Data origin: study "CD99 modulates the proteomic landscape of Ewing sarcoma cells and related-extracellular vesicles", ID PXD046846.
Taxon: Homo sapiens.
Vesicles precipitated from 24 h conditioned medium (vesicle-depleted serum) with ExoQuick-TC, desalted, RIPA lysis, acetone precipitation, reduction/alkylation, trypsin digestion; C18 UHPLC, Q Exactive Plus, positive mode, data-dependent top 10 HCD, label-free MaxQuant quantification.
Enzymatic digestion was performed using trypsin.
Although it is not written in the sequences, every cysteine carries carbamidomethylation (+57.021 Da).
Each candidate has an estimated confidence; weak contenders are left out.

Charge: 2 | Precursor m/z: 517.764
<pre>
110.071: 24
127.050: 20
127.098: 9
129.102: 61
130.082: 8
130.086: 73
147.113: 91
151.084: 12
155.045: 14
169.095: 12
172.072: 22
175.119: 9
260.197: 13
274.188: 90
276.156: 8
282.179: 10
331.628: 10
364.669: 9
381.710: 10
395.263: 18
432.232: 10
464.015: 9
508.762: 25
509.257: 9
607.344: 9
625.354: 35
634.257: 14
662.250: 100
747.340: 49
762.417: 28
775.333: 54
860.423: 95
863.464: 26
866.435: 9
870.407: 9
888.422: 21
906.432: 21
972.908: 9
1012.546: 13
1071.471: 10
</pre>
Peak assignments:
147.11 → y1
260.20 → y2
625.35 → y5
762.42 → y6
381.71 → y6++
863.46 → y7
432.23 → y7++
172.07 → b2
662.25 → b6
331.63 → b6++
775.33 → b7
888.42 → b8
129.10 → y1-H2O
130.09 → y1-NH3
607.34 → y5-H2O
155.05 → b2-NH3
870.41 → b8-H2O
634.26 → a6
747.34 → a7
860.42 → a8
508.76 → precursor-H2O++
509.26 → precursor-NH3++
110.07 → immonium H
Interpretation: GNTHTEILK plus a sodium ion in place of a proton (+21.982 Da), site not determined (90%)
Source protein: Alpha-1-antiproteinase (SERPINA1, P34955) | Residues: 92-100 | Organism: Bos taurus | Neutral mass: 1033.513 Da